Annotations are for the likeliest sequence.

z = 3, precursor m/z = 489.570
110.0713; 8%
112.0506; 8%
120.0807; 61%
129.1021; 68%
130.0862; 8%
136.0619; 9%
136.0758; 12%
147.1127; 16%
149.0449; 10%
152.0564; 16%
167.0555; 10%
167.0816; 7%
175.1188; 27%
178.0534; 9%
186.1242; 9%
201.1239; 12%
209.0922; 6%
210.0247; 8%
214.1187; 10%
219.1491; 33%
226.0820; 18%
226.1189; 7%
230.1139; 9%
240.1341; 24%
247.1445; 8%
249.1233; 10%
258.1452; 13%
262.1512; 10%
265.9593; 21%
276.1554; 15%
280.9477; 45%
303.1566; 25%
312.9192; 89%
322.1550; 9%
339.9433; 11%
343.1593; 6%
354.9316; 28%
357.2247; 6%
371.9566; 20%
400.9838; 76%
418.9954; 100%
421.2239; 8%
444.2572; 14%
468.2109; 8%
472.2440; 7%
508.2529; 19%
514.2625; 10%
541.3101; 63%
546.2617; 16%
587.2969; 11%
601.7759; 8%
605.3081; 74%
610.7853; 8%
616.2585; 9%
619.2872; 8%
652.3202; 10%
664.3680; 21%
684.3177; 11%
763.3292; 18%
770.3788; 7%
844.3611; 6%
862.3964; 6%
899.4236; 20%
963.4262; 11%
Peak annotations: 175.1188 is y1 | 322.1550 is y2 | 421.2239 is y3 | 508.2529 is y4 | 605.3081 is y5 | 303.1566 is y5(2+) | 963.4262 is y8 | 546.2617 is y9(2+) | 610.7853 is y10(2+) | 684.3177 is y11(2+) | 247.1445 is b2 | 862.3964 is b7 | 357.2247 is y3-CH4SO | 444.2572 is y4-CH4SO | 541.3101 is y5-CH4SO | 587.2969 is y5-H2O | 770.3788 is y7-CH4SO | 899.4236 is y8-CH4SO | 514.2625 is y9-CH4SO(2+) | 601.7759 is y10-H2O(2+) | 652.3202 is y11-CH4SO(2+) | 219.1491 is a2 | 120.0807 is immonium F
Top hit: VFEKENDPSVM(ox)R
ID confidence: 99%
Calculated mass: 1465.6871 Da
Explained intensity: 37%
Precursor neutral mass: 1465.688 Da
Cleavage: one end was not made by the enzyme
Residues whose order the peaks leave open: E5-D7

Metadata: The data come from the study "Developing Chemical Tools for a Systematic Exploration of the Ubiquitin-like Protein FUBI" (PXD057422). The origin of the sample is Homo sapiens. Recorded for this sample: strain: HEK293T; material: cell lysate pulldown; extract: neutravidin affinity pulldown. The proteins were cleaved with trypsin. MS used: Orbitrap Exploris 480. The software merged each recognised isotope cluster into one peak at charge 1.